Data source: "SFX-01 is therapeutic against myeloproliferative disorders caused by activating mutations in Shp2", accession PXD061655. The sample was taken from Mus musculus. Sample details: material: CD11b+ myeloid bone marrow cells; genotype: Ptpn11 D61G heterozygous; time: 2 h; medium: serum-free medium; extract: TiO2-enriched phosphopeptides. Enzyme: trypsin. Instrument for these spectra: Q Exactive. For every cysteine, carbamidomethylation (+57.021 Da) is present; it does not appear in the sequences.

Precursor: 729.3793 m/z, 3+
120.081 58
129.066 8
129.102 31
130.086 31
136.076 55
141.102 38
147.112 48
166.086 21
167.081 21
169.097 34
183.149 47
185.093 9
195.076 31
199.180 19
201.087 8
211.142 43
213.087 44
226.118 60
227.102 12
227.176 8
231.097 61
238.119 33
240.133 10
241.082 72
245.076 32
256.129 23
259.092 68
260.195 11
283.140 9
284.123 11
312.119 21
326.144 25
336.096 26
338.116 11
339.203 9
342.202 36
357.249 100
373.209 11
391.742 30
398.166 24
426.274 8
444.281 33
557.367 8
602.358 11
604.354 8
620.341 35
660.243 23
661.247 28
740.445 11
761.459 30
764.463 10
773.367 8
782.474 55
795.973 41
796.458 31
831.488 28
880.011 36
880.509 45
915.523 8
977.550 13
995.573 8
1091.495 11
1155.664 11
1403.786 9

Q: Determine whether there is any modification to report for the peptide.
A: Yes. Modification list: phosphorylation on S6.

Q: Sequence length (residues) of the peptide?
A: It has 19 residues.

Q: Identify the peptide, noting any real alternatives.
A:
1. EEAPAS(ph)PLRPLYPQISPLK (prob. 0.99)

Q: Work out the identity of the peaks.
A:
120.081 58 unassigned
129.066 8 unassigned
129.102 31 y1-H2O
130.086 31 y1-NH3
136.076 55 imm Y
141.102 38 AP-CO internal
147.112 48 y1
166.086 21 unassigned
167.081 21 SP-H2O internal
169.097 34 AP internal
183.149 47 PL-CO internal
185.093 9 SP internal
195.076 31 unassigned
199.180 19 unassigned
201.087 8 EA internal
211.142 43 PL internal
213.087 44 unassigned
226.118 60 PQ internal
227.102 12 unassigned
227.176 8 unassigned
231.097 61 a2
238.119 33 unassigned
240.133 10 APA internal
241.082 72 b2-H2O
245.076 32 unassigned
256.129 23 unassigned
259.092 68 b2
260.195 11 y2
283.140 9 unassigned
284.123 11 unassigned
312.119 21 b3-H2O
326.144 25 unassigned
336.096 26 PAS(ph) internal
338.116 11 unassigned
339.203 9 PQI internal
342.202 36 unassigned
357.249 100 y3
373.209 11 unassigned
391.742 30 y7++
398.166 24 unassigned
426.274 8 y4-H2O
444.281 33 y4
557.367 8 y5
602.358 11 unassigned
604.354 8 unassigned
620.341 35 unassigned
660.243 23 unassigned
661.247 28 unassigned
740.445 11 PLRPLY internal
761.459 30 y13++
764.463 10 y7-H2O
773.367 8 unassigned
782.474 55 y7
795.973 41 y14-H3PO4++
796.458 31 unassigned
831.488 28 y15-H3PO4++
880.011 36 y16-H3PO4++
880.509 45 y16-H3PO4++ isotope
915.523 8 unassigned
977.550 13 unassigned
995.573 8 unassigned
1091.495 11 unassigned
1155.664 11 y10
1403.786 9 unassigned

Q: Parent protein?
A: Forkhead box protein K1 (Foxk1, P42128), residues 194 to 212.